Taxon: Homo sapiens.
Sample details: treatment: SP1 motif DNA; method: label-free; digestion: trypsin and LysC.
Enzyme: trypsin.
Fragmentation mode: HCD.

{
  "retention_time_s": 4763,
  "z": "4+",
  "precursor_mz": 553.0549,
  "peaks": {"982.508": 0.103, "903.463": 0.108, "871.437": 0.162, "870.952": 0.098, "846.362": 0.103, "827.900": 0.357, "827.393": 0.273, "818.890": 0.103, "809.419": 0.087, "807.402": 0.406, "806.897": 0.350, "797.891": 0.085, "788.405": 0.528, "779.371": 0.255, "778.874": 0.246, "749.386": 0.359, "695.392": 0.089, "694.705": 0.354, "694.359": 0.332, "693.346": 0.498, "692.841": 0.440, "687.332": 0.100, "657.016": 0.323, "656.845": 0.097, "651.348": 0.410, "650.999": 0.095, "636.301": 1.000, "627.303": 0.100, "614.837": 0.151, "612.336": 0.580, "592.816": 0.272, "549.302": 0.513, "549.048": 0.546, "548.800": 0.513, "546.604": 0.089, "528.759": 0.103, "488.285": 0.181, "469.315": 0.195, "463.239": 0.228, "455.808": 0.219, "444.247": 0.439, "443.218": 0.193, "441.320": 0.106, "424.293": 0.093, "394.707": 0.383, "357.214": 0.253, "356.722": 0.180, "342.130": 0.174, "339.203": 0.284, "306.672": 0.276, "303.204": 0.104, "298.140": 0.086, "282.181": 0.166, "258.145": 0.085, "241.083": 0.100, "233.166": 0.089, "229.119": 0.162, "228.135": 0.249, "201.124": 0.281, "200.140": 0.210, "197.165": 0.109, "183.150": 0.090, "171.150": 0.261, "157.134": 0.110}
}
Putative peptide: KLNIKDLLSQMHHYNAGVK, confident
PTMs: none
Monoisotopic mass: 2208.1837 Da
Precursor mass error: +3.1 ppm
From protein: Testis-expressed protein 10 (TEX10, Q9NXF1)
Location: 56-74
Residues the ladder does not order: L2-I4, S9-Q10, N15-A16, V18-K19
Fragment annotation: y3 (303.20), y5 (488.29), y6 (651.35), y7 (788.41), y7^2+ (394.71), y8^2+ (463.24), y9^2+ (528.76), y11^2+ (636.30), y12^2+ (692.84), y13^2+ (749.39), y14^2+ (806.90), y15^2+ (870.95), y18^3+ (694.36), b4 (469.32), b6^2+ (356.72), b17^2+ (982.51), y4-NH3 (357.21), y11-H2O^2+ (627.30), y14-H2O^2+ (797.89), b3-NH3 (339.20), a4 (441.32), parent-NH3^4+ (548.80), int. LN-CO (200.14), int. LS (201.12), int. LN (228.14), int. DL (229.12), parent-NH3^4+ isotope (549.05), parent-NH3^4+ 2nd isotope (549.30), y12^2+ isotope (693.35), y14^2+ isotope (807.40)